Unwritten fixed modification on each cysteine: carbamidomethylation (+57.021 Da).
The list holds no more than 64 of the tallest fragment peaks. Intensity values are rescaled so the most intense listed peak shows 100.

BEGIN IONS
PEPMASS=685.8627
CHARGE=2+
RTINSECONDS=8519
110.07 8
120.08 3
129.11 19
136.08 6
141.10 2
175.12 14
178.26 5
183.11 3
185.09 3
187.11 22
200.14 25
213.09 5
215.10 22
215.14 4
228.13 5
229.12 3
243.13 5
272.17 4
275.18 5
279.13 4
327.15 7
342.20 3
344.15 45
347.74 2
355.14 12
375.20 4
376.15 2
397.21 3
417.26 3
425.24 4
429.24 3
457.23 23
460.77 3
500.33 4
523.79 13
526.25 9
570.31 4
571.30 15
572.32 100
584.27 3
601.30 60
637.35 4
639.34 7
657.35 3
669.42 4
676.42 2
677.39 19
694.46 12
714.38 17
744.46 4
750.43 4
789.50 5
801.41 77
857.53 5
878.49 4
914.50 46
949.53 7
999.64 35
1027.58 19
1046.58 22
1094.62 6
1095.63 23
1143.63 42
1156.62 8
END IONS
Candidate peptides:
  DVELLSIPEAER [firm, 99%]
Molecular formula: C59H99N15O22
Calculated monoisotopic mass: 1369.7089 Da
Error: +1.4 ppm
Share of listed intensity explained: 45%
Cleavages seen: 8 of 11
Protein's organism: Rhizobium etli
Peak labels: 175.12 (y1); 375.20 (y3); 601.30 (y5); 714.38 (y6); 801.41 (y7); 914.50 (y8); 1027.58 (y9); 1156.62 (y10); 215.10 (b2); 344.15 (b3); 457.23 (b4); 570.31 (b5); 657.35 (b6); 584.27 (y5-NH3); 639.34 (b6-H2O); 187.11 (a2); 429.24 (a4); 215.14 (int. EL-CO); 229.12 (int. VE); 243.13 (int. EL); 342.20 (int. VEL)

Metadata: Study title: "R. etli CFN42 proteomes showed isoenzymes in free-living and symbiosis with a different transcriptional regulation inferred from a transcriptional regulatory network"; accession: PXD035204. Species sampled: Rhizobium etli CFN 42. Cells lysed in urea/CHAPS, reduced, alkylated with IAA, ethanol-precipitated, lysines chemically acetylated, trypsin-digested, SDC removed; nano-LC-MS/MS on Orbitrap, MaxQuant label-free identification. Conditions of this sample: strain: CFN42; material: free-living cells; setting: free-living culture; time: 6 h growth; medium: minimal medium with ammonium chloride and succinate. Digestion was done with trypsin. Fragment spectra were generated by HCD and measured on LTQ.